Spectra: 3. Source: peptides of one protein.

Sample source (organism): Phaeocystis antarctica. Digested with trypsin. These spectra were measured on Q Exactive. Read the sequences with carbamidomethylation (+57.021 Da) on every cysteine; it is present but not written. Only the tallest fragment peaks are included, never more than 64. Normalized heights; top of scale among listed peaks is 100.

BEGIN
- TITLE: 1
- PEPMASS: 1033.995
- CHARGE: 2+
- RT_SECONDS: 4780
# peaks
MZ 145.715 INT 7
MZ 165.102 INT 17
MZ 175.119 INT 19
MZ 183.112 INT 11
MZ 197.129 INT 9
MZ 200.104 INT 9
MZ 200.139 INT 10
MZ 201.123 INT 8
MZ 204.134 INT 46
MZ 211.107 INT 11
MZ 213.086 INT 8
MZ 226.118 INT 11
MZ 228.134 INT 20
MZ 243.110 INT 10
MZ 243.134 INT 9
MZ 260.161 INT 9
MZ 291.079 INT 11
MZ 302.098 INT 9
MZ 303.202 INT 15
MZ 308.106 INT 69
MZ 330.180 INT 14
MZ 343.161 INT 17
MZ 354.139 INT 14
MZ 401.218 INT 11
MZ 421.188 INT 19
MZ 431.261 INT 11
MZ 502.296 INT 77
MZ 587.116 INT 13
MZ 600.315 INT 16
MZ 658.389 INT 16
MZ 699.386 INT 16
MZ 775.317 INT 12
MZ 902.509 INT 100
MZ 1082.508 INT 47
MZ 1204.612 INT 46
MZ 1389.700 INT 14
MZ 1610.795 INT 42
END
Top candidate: FCLEQNAGNMPFGVAQVGK, firm, 99%
Peaks accounted for: 902.509 [y9] | 502.296 [y5] | 308.106 [b2] | 1204.612 [y12] | 204.134 [y2] | 228.134 [internal QV] | 421.188 [b3] | 658.389 [y7] | 600.315 [internal PFGVAQ] | 303.202 [y3] | 1389.700 [y14] | 431.261 [y4] | 401.218 [internal PFGV] | 200.139 [internal QV-CO] | 243.110 [internal QN] | 243.134 [internal LE] | 200.104 [internal AQ]

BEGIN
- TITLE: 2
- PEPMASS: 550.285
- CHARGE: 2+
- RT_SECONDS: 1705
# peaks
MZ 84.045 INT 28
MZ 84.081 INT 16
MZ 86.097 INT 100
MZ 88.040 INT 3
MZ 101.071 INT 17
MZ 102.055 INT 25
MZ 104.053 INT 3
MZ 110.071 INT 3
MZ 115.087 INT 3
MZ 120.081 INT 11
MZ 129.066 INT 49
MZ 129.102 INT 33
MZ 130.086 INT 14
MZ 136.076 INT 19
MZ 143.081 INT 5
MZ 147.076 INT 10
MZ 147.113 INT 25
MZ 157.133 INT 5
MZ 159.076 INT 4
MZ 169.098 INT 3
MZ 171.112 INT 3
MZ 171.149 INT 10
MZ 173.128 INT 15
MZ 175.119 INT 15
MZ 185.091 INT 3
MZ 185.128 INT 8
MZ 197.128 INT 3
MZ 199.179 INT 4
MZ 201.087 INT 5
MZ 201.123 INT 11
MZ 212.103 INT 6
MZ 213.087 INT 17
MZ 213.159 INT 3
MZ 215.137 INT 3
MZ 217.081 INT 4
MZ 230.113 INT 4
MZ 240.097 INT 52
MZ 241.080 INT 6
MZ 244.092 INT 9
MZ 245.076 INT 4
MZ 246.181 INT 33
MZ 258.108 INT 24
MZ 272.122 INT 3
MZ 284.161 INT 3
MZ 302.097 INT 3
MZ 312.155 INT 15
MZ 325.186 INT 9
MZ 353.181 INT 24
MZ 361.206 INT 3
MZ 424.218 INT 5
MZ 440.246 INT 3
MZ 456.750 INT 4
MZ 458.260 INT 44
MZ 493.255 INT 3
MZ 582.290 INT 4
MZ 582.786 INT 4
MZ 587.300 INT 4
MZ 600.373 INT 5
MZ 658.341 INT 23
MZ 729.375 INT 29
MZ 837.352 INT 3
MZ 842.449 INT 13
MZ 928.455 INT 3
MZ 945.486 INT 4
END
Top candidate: EQLAAEPDVK, firm, 99%
Peaks accounted for: 86.097 [L/I immonium] | 240.097 [b2-H2O] | 458.260 [y4] | 246.181 [y2] | 129.102 [y1-H2O] | 729.375 [y7] | 84.045 [E-H2O immonium] | 102.055 [a1] | 147.113 [y1] | 258.108 [b2] | 353.181 [b3-H2O] | 658.341 [y6] | 213.087 [internal PD] | 101.071 [Q immonium] | 84.081 [K-NH3 immonium] | 312.155 [internal PDV] | 130.086 [y1-NH3] | 185.128 [internal LA] | 241.080 [b2-NH3] | 157.133 [internal LA-CO] | 424.218 [b4-H2O] | 143.081 [internal AA] | 201.087 [internal AE] | 587.300 [y5] | 230.113 [a2] | 185.091 [internal PD-CO] | 272.122 [internal AAE] | 440.246 [y4-H2O] | 837.352 [b8-NH3] | 361.206 [y3] | 88.040 [D immonium] | 115.087 [internal AA-CO]

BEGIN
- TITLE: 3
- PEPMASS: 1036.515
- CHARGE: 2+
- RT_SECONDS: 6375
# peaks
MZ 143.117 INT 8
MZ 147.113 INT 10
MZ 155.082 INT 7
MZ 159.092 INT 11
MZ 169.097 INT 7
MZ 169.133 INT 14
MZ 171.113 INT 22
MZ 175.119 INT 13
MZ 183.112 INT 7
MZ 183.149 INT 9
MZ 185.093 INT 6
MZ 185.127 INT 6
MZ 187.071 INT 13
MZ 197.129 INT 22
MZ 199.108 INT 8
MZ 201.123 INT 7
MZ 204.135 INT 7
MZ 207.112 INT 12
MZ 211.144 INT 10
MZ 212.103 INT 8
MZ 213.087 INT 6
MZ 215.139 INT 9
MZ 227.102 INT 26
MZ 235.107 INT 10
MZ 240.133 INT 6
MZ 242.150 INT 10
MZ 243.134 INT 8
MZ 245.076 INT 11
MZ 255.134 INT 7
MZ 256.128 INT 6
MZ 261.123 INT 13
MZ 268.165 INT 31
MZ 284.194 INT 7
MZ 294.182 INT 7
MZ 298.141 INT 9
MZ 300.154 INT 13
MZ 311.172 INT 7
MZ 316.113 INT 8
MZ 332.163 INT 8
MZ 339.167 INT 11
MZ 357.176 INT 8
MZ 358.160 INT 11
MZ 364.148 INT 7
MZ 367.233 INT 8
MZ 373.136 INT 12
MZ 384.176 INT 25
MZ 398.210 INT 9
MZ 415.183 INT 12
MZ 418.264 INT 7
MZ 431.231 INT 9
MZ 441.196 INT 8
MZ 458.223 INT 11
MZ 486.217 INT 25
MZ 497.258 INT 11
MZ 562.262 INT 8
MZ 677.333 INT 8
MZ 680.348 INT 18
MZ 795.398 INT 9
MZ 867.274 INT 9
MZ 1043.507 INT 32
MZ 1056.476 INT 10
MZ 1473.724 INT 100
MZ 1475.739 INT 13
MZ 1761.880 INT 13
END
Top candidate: ADELGIPYAVTFDFDTIGK, firm, 98%
Peaks accounted for: 1473.724 [y13] | 1043.507 [y9] | 268.165 [internal GIP] | 486.217 [b5] | 680.348 [y6] | 187.071 [b2] | 300.154 [internal ELG] | 415.183 [internal DELG] | 458.223 [a5] | 358.160 [internal DEL] | 147.113 [y1] | 795.398 [y7] | 431.231 [internal GIPY] | 316.113 [b3] | 364.148 [internal TFD] | 418.264 [y4] | 204.135 [y2]

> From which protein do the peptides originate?
glycine--tRNA ligase (PANT1444_LOCUS16944, A0A7S0HU55).

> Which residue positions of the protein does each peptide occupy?
FCLEQNAGNMPFGVAQVGK (218-236), EQLAAEPDVK (288-297), ADELGIPYAVTFDFDTIGK (591-609).

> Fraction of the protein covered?
48 of 712 residues (7%).